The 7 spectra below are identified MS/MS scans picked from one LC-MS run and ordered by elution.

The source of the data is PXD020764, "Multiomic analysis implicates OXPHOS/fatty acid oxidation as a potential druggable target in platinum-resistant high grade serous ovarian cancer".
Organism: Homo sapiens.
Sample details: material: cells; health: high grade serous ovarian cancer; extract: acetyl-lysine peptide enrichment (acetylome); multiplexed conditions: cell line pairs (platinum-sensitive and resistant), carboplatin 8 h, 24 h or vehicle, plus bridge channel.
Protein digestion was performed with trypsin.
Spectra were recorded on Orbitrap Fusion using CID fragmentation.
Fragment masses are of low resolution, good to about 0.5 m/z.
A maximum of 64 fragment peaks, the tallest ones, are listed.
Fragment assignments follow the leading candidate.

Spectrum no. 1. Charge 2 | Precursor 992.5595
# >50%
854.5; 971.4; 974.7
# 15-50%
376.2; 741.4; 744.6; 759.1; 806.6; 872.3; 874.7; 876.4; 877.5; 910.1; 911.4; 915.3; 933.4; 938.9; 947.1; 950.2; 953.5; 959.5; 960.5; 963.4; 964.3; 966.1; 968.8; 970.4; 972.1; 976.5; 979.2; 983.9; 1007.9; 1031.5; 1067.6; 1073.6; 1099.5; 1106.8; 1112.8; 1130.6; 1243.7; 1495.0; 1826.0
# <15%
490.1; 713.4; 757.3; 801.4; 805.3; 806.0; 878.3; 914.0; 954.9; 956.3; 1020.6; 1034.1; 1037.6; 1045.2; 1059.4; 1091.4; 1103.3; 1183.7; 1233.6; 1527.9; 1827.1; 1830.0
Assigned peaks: 376.2 y1, 757.3 y6, 854.5 y7, 911.4 y8, 1112.8 y10, 1243.7 y11, 1527.9 y14, 741.4 b6, 1073.6 b9, 1130.6 b10, 713.4 a6
Peptide matches:
- [+229.1629]-GGLGGK[+42.0106]MNSGPPGLGGK[+229.1629] (confidence 0.99)
Monoisotopic mass: 1983.0977 Da
Backbone bonds with an ion: 7 of 16
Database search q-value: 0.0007
From protein: Ribosome biogenesis regulatory protein homolog (RRS1, Q15050)
Protein's organism: Homo sapiens
Measured neutral mass: 1983.104 Da

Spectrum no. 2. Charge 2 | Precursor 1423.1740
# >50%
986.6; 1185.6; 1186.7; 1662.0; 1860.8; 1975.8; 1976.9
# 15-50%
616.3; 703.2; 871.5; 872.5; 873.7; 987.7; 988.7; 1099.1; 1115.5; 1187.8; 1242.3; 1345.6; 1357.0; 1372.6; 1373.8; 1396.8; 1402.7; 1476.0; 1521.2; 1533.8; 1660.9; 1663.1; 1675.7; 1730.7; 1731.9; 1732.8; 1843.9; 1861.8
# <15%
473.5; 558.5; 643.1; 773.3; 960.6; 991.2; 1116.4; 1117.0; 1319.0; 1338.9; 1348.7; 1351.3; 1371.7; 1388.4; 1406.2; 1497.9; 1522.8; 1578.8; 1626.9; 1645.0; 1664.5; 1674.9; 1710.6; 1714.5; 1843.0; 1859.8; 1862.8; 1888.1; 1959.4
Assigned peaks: 616.3 y5, 703.2 y6, 960.6 y8, 1185.6 y10, 1371.7 y12, 1730.7 y16, 1859.8 y17, 473.5 b2, 871.5 b6, 986.6 b7, 1115.5 b8, 1660.9 b14, 558.5 a3, 987.7 b7 M+1, 1116.4 b8 M+1
Peptide matches:
- [+229.1629]-WGLGLDDEGSSQGEPQSK[+42.0106]SPQESR (confidence 0.90)
Monoisotopic mass: 2844.3365 Da
Backbone bonds with an ion: 9 of 23
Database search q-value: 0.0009
From protein: CREB-binding protein (CREBBP, Q92793)
Protein's organism: Homo sapiens
Measured neutral mass: 2844.333 Da

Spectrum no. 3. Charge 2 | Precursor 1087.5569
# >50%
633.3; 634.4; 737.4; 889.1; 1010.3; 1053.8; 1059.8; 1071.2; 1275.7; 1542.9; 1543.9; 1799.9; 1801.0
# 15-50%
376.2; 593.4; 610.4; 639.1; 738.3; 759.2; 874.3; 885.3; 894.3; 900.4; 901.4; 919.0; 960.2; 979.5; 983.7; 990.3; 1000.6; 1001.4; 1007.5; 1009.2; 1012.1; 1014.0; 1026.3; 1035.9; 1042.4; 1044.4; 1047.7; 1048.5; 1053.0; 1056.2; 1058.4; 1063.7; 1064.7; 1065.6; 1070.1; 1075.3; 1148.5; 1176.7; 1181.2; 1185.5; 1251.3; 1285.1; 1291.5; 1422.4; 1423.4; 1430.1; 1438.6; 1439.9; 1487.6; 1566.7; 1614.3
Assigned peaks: 376.2 y1, 633.3 y4, 885.3 y6, 737.4 b5, 900.4 b6, 901.4 b6 M+1
Peptide matches:
- [+229.1629]-GFGFVYFQNHDAADK[+229.1629] (confidence 0.90)
Monoisotopic mass: 2173.0998 Da
Backbone bonds with an ion: 5 of 14
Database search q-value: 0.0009
From protein: Heterogeneous nuclear ribonucleoprotein A0 (HNRNPA0, Q13151)
Protein's organism: Homo sapiens
Measured neutral mass: 2173.099 Da

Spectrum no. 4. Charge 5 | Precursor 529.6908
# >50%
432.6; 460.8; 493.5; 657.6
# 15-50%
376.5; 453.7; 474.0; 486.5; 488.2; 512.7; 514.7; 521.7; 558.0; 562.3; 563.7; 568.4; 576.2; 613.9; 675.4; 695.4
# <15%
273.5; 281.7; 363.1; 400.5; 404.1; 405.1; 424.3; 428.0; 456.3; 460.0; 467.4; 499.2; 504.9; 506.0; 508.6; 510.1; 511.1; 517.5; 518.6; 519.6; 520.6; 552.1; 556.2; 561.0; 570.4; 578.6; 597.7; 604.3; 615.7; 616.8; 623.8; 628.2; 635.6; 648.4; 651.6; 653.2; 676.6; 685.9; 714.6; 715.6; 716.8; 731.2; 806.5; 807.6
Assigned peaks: 376.5 y1, 562.3 y2, 675.4 y3, 806.5 y4, 558.0 y11(3+), 424.3 b2, 731.2 b11(2+), 576.2 b13(3+), 613.9 b14(3+), 695.4 b16(3+), 648.4 b4-18 or b10-18(2+), 657.6 b10(2+) or b15(3+), 676.6 y3 M+1, 807.6 y4 M+1
Peptide matches:
- [+229.1629]-GHLENGHPELFHQLMLWK[+229.1629] (confidence 0.98)
Monoisotopic mass: 2643.4150 Da
Backbone bonds with an ion: 8 of 17
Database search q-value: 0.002
From protein: Gem-associated protein 5 (GEMIN5, Q8TEQ6)
Protein's organism: Homo sapiens
Measured neutral mass: 2643.418 Da

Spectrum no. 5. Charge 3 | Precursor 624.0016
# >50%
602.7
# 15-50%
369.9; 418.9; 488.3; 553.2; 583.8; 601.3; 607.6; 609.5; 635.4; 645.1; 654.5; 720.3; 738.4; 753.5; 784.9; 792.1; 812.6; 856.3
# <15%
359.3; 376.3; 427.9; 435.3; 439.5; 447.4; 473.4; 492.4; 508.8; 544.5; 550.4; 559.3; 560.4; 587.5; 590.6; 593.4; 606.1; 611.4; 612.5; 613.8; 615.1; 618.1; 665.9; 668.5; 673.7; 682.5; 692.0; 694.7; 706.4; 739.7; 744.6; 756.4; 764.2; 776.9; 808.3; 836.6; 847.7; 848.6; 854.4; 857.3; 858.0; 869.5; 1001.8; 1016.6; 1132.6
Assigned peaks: 359.3 y3, 488.3 y4, 601.3 y5, 738.4 y6, 369.9 y6(2+), 869.5 y7, 435.3 y7(2+), 1016.6 y8, 508.8 y8(2+), 559.3 y9(2+), 654.5 b4, 753.5 b5, 854.4 b6, 1132.6 b8, 635.4 b9(2+), 692.0 b10(2+), 756.4 b11(2+), 792.1 b12(2+), 848.6 b13(2+), 720.3 y6-18, 473.4 b3-18, 492.4 b7-18(2+), 618.1 precursor-18(3+)
Peptide matches:
- [+229.1629]-GFGYVTFMHLEALR (confidence 0.99)
Monoisotopic mass: 1868.9810 Da
Backbone bonds with an ion: 10 of 13
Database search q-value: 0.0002
From protein: TNF receptor-associated factor 6 (TRAF6, Q9Y4K3)
Protein's organism: Homo sapiens
Measured neutral mass: 1868.983 Da

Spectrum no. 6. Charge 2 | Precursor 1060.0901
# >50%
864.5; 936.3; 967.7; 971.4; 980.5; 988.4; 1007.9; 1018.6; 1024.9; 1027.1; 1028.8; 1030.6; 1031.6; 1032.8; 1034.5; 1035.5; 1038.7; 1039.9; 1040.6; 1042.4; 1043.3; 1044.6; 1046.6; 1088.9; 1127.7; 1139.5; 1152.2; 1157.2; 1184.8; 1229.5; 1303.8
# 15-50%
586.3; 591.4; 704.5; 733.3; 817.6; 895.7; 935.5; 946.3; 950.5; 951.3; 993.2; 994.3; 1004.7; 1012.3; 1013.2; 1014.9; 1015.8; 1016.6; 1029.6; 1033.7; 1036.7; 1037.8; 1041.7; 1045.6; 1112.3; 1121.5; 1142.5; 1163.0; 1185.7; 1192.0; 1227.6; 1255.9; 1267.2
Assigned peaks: 591.4 y3, 704.5 y4, 817.6 y5, 980.5 y6, 1127.7 y7, 1184.8 y8, 1255.9 y9, 586.3 b3, 864.5 b5, 935.5 b6, 1139.5 b8, 1185.7 y8 M+1
Peptide matches:
- [+229.1629]-LNEFMAGFYIITNK[+229.1629] (confidence 0.90)
Monoisotopic mass: 2118.1589 Da
Backbone bonds with an ion: 8 of 13
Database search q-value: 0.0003
From protein: Structural maintenance of chromosomes protein 4 (SMC4, Q9NTJ3)
Protein's organism: Homo sapiens
Measured neutral mass: 2118.166 Da

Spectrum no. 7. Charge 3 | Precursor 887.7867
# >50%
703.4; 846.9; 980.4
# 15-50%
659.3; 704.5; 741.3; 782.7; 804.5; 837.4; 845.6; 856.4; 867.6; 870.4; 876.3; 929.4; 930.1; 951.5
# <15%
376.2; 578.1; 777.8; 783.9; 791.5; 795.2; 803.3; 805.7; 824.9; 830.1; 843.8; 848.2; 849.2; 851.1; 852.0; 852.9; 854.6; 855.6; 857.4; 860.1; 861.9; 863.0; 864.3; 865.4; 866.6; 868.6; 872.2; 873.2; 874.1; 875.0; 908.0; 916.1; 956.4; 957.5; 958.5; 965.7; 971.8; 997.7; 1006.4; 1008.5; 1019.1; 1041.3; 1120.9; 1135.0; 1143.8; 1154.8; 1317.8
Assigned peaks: 376.2 y1, 703.4 y4, 804.5 y5, 951.5 y6, 867.6 y12(2+), 1041.3 b6, 1154.8 b7, 1317.8 b8, 659.3 b8(2+), 741.3 b9(2+), 791.5 b10(2+), 856.4 b11(2+), 929.4 b12(2+), 980.4 b13(2+), 1143.8 b16(2+), 846.9 b11-18(2+), 704.5 y4 M+1, 805.7 y5 M+1
Peptide matches:
- [+229.1629]-DWSFYLLYYTEFTPTEK[+229.1629] (confidence 0.90)
Monoisotopic mass: 2660.3456 Da
Backbone bonds with an ion: 10 of 16
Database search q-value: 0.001
From protein: Beta-2-microglobulin (B2M, P61769)
Protein's organism: Homo sapiens
Measured neutral mass: 2660.338 Da